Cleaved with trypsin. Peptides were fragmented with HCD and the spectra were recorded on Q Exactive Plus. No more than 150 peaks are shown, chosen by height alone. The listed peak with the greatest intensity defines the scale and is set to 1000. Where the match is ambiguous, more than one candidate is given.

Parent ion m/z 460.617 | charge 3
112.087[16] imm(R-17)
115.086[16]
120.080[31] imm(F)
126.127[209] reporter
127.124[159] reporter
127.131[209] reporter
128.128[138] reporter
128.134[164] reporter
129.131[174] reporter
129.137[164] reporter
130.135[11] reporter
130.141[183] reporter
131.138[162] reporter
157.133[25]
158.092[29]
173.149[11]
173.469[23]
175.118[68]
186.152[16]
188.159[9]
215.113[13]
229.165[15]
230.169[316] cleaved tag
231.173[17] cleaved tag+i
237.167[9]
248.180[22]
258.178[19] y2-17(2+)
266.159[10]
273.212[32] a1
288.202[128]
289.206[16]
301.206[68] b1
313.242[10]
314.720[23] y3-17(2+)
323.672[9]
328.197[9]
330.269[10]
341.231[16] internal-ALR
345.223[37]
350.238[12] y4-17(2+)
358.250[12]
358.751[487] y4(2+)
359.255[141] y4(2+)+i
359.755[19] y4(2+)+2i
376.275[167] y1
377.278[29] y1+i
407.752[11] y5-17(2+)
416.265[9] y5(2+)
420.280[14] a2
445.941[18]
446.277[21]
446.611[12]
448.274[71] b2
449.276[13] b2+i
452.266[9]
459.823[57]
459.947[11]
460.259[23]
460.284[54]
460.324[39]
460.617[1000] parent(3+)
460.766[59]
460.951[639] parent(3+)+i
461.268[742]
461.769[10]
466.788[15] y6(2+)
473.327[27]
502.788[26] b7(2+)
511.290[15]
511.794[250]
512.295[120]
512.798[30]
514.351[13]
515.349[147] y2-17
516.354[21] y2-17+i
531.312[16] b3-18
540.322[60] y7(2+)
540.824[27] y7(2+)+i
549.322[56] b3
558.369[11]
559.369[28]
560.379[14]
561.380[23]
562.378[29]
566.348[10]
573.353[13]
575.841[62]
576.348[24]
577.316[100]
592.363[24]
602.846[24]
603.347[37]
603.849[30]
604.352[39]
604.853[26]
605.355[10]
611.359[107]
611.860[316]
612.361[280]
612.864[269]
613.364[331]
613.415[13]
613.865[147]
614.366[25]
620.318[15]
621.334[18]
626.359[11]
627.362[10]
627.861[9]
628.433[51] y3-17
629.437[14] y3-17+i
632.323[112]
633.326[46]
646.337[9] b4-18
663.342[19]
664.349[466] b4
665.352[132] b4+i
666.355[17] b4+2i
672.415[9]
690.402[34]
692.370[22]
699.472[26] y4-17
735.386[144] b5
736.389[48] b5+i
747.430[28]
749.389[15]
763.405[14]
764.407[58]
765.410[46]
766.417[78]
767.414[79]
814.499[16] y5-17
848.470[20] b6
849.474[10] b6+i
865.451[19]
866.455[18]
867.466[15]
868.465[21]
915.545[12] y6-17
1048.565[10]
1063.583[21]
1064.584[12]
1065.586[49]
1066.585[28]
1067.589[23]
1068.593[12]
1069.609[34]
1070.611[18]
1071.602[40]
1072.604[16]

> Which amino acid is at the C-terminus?
Lysine, written K.

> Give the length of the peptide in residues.
8 residues.

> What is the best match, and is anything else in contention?
[+229.1629]-AFTDALRK[+229.1629] (0.99)